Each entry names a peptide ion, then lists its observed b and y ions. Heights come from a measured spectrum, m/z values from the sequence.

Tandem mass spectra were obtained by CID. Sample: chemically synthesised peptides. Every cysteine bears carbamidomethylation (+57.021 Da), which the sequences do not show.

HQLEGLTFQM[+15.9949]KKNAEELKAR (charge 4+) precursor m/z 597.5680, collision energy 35
175.119	2	y1
244.171	5	y4^2
246.156	2	y2
249.145	10	y6^3
266.125	10	b2
272.824	8	y7^3
308.692	2	y5^2
374.251	10	y3
379.209	2	b3
390.206	5	b7^2
465.754	5	y8^2
487.335	12	y4
487.933	8	y12^3
508.251	5	b4
529.801	12	y9^2
536.956	5	y13^3
548.284	5	b14^3
565.273	15	b5
570.638	15	y14^3
591.298	10	b15^3
616.378	18	y5
627.340	15	y16^3
667.366	18	y11^2
670.354	15	y17^3
678.357	15	b6
708.049	100	y18^3
714.705	5	b18^3
729.382	12	b12^2
731.396	8	y12^2
738.384	10	b19^3
745.420	58	y6
750.735	43	y19^3
779.405	10	b7
804.930	18	y13^2
816.457	8	y7
855.454	15	y14^2
886.443	5	b15^2
926.473	2	b8
930.500	5	y8
940.507	10	y16^2
1005.028	5	y17^2

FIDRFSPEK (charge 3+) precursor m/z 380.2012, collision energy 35
147.113	2	y1
261.160	9	b2
373.208	6	y3
439.722	100	y7^2
460.240	1	y4
496.745	26	b8^2
766.388	1	b6

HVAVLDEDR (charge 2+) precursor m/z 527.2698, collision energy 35
175.119	4	y1
237.135	34	b2
290.146	16	y2
308.172	4	b3
407.240	8	b4
419.188	10	y3
520.324	3	b5
534.215	2	y4
635.351	8	b6
647.299	13	y5
746.368	13	y6
764.394	6	b7
817.405	100	y7
879.421	5	b8
916.473	12	y8

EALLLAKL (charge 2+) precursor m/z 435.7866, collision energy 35
132.102	8	y1
201.087	4	b2
260.197	44	y2
279.205	2	y5^2
314.171	8	b3
331.234	100	y3
335.747	8	y6^2
370.239	16	b7^2
371.265	4	y7^2
427.255	26	b4
444.318	94	y4
540.339	7	b5
557.402	19	y5
611.376	7	b6
670.486	8	y6
739.471	20	b7
741.523	4	y7

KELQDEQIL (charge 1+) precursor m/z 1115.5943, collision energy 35
371.229	17	b3
373.245	67	y3
499.287	2	b4
502.287	20	y4
614.314	28	b5
743.357	100	b6
745.373	65	y6
858.457	13	y7
871.416	2	b7
984.500	2	b8
987.499	11	y8

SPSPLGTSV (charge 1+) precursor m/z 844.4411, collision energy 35
272.124	1	b3
363.187	1	y4
369.177	8	b4
482.261	15	b5
539.282	9	b6
573.324	100	y6
640.330	20	b7
660.356	46	y7
727.362	12	b8
757.409	3	y8

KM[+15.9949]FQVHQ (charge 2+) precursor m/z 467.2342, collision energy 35
147.076	27	y1
276.138	12	b2
284.135	39	y2
383.204	15	y3
394.200	100	b6^2
403.187	61	y6^2
423.206	9	b3
511.262	6	y4
650.333	45	b5
658.331	33	y5
787.392	79	b6
805.366	73	y6

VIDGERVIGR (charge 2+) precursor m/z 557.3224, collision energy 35
175.119	3	y1
213.160	2	b2
232.140	3	y2
300.701	10	y5^2
345.224	2	y3
385.208	3	b4
393.733	100	y7^2
444.293	5	y4
451.246	6	y8^2
470.267	4	b9^2
507.788	2	y9^2
514.251	3	b5
600.394	2	y5
670.352	2	b6
769.420	6	b7
882.504	2	b8
901.485	1	y8
939.526	7	b9

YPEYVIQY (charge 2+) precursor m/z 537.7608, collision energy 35
182.081	44	y1
261.123	54	b2
310.140	100	y2
390.166	37	b3
423.224	19	y3
522.292	9	y4
652.298	4	b5
685.356	7	y5
765.382	4	b6
814.398	61	y6
893.440	82	b7
911.451	5	y7

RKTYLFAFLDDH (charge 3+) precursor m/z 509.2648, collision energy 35
156.077	5	y1
250.111	2	y4^2
271.104	22	y2
285.203	2	b2
323.645	12	y5^2
331.703	11	b5^2
359.164	4	y6^2
386.131	29	y3
405.237	20	b6^2
432.698	16	y7^2
440.756	27	b7^2
489.240	3	y8^2
499.215	35	y4
514.290	7	b8^2
549.314	8	b4
570.772	14	y9^2
621.295	2	y10^2
628.345	52	b10^2
646.283	100	y5
662.398	30	b5
685.859	34	b11^2
717.320	70	y6
809.467	13	b6
864.389	20	y7
880.504	12	b7